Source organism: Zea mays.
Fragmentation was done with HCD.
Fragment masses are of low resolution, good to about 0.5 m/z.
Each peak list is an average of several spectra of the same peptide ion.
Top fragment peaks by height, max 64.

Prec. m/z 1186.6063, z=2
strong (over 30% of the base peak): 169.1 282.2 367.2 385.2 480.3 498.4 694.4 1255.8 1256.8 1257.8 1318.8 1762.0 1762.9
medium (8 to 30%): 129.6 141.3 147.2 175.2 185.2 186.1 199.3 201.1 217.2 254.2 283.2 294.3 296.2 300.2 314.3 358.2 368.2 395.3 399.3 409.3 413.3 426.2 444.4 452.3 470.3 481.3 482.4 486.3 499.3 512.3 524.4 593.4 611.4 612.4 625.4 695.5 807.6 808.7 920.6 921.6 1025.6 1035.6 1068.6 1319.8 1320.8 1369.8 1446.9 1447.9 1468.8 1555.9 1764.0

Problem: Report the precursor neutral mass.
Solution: Neutral mass: 2371.198 Da; formula: (m/z − 1.00728) × 2.

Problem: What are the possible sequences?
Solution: SEPALIPSMGAPSVDLLGIDDFK
Posterior probability: 0.99

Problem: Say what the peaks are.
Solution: b_5 at 498.4; b_4-H2O at 367.2; y_17 at 1762.0; y_12 at 1318.8; y_17 isotope at 1762.9; b_5-H2O at 480.3; y_6 at 694.4; b_4 at 385.2; b_6 at 611.4; y_8 at 920.6; a_5 at 470.3; b_5 isotope at 499.3; b_6-H2O at 593.4; b_4-H2O isotope at 368.2; y_14 at 1446.9; y_2 at 294.3; b_5-H2O isotope at 481.3; b_3-H2O at 296.2; y_4 at 524.4; b_2-H2O at 199.3; b_3 at 314.3; y_8 isotope at 921.6; y_7 at 807.6; b_2 at 217.2; y_1 at 147.2; y_9 at 1035.6; y_14 isotope at 1447.9; b_6 isotope at 612.4; y_3 at 409.3

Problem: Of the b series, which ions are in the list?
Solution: b2, b3, b4, b5 and b6.

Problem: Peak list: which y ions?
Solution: y1, y2, y3, y4, y6, y7, y8, y9, y12, y14 and y17.

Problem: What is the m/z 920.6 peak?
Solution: The ion y_8 gives the peak at m/z 920.6; it corresponds to the last 8 residues (LLGIDDFK), charge 1+.